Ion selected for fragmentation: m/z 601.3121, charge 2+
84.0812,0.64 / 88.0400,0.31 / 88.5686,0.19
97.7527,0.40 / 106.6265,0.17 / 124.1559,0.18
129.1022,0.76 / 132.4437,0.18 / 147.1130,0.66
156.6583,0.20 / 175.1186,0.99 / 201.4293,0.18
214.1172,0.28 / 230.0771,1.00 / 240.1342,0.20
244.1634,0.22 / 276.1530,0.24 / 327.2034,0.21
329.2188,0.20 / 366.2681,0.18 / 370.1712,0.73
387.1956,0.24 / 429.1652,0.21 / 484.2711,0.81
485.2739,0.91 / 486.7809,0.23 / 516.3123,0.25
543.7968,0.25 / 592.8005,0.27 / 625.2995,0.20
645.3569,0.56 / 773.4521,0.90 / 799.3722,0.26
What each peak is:
* 147.1130 = y1
* 516.3123 = y4
* 645.3569 = y5
* 773.4521 = y6
* 486.7809 = y8(2+)
* 543.7968 = y9(2+)
* 230.0771 = b2
* 429.1652 = b4
* 129.1022 = y1-H2O
* 88.0400 = a1
* 592.8005 = prec-NH3(2+)
* 84.0812 = Imm-K-NH3
Best hit: DNAQKELQQK
Probability correct: 99%
Alternatives: none in contention
Mods: none
Error: -0.2 ppm
Matched intensity: 46%
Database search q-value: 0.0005

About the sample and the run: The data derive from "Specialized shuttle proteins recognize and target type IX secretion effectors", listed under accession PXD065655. Species sampled: Flavobacterium johnsoniae. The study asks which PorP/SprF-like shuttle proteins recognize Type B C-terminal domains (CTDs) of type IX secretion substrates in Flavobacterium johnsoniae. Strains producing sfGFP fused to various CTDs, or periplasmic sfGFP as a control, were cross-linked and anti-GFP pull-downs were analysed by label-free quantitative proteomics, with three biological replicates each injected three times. Conditions of this sample: strain: CJ1827 (streptomycin-resistant derivative of ATCC 17061); material: cell lysate; medium: Casitone Yeast Extract (CYE); extract: anti-GFP co-immunoprecipitation after DSSO cross-linking. Cleavage enzyme: trypsin. Measured on Q Exactive Plus. Where isotope peaks gave a fragment's charge, it was converted to its singly charged m/z.